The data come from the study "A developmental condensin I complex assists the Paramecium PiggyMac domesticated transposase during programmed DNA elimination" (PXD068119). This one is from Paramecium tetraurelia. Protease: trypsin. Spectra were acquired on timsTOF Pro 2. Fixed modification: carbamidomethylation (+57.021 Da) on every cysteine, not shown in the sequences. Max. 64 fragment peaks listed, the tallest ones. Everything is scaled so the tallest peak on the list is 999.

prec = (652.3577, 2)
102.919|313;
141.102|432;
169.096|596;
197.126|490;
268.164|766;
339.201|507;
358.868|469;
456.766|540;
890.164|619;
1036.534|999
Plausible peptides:
1. APVAVCEFLLGK (0.90)
Modifications: only the fixed ones | Calculated mass: 1302.7006 Da | Error: +0.2 ppm | Matched intensity: 58% | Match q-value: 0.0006 | Observed mass: 1302.701 Da
Ion assignments: 141.102 (a2), 169.096 (b2), 268.164 (b3), 339.201 (b4), 1036.534 (y9)